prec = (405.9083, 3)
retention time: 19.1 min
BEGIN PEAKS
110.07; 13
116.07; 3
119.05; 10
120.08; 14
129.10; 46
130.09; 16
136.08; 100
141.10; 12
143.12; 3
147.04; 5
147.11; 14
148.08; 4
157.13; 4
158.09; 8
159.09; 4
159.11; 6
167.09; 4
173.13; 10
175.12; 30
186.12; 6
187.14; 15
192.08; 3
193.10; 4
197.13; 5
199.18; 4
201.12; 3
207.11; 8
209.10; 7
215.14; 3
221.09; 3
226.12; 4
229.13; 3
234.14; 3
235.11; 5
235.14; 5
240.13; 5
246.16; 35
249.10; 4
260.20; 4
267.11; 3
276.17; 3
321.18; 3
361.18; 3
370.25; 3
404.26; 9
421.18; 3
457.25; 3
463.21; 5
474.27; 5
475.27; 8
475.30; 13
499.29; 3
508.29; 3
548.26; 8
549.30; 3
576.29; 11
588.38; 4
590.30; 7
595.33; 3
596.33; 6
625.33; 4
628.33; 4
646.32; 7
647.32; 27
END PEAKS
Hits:
* K[Carbamidomethyl]ALEELATKR	70%
* [Carbamidomethyl]-KALEELATKR	5%
* something else	25%
Neutral mass: 1214.703 Da
Annotation under the best match: 175.12 [y1] | 120.08 [b2-H2O^2] | 475.30 [y4] | 404.26 [y3] | 158.09 [y1-NH3] | 240.13 [b2-NH3] | 588.38 [y5] | 628.33 [b5] | 499.29 [b4] | 457.25 [b8^2] | 370.25 [b3]

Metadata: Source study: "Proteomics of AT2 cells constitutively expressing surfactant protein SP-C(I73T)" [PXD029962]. Sample from Mus musculus. The sample: strain: C57BL/6J; material: isolated lung alveolar type 2 cells; genotype: Sftpc I73T knock-in (I73T/CreERT). Protein cleavage by trypsin. Which instrument and fragmentation? Q Exactive HF and HCD.